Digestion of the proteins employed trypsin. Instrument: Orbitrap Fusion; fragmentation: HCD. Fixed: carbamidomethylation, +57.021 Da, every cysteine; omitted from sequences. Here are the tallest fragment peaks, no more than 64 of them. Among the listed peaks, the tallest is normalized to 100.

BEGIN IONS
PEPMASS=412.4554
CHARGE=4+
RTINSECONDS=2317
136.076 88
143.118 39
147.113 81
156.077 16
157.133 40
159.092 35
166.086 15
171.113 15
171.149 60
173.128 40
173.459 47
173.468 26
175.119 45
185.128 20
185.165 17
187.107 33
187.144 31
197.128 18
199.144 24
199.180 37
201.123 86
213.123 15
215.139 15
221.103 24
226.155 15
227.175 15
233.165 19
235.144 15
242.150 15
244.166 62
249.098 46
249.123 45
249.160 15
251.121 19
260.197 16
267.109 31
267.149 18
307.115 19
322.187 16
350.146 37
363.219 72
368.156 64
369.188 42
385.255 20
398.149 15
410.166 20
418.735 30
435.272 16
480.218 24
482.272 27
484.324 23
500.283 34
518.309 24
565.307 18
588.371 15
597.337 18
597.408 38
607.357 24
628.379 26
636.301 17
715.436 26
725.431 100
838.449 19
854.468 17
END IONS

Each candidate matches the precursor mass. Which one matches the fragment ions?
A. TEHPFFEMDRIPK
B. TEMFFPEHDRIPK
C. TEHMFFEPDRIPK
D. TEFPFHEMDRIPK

C. Counting the matched b and y ions gives 4 for A, 3 for B, 7 for C and 3 for D.

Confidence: 0.99
Annotated peaks: 147.113 is y1; 226.155 is y2-H2O; 244.166 is y2; 350.146 is b3-H2O; 363.219 is y6++; 368.156 is b3; 369.188 is internal PDR; 398.149 is internal EHM; 418.735 is y7-H2O++; 482.272 is internal PDRI; 628.379 is y5; 725.431 is y6; 854.468 is y7